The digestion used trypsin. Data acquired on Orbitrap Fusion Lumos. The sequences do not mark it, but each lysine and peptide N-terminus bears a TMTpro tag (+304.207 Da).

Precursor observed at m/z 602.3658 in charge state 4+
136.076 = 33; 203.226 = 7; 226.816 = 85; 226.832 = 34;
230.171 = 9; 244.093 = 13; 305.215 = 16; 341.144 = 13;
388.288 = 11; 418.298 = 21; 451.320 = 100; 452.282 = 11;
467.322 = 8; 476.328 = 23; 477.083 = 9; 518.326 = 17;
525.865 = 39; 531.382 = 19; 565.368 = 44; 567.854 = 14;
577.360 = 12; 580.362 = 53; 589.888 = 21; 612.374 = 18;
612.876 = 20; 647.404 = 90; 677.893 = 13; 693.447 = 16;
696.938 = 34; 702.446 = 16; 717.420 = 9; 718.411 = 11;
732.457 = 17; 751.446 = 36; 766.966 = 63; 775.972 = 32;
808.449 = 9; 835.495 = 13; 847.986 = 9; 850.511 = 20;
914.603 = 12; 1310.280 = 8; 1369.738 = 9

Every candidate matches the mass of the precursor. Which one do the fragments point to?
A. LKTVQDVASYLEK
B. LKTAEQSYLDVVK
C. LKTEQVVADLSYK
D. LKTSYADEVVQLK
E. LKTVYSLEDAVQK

Selected: A, LKTVQDVASYLEK. b and y ions with a match: 11 for A, 3 for B, 3 for C, 4 for D and 4 for E.

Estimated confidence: high
Matched peaks: 136.076 immonium Y, 244.093 int QD, 305.215 whole tag, 418.298 b1, 451.320 y1, 467.322 b3-18^2, 476.328 b3^2, 525.865 b4^2, 580.362 y2, 589.888 b5^2, 647.404 b6^2, 693.447 y3, 696.938 b7^2, 732.457 b8^2, 766.966 b9-18^2, 775.972 b9^2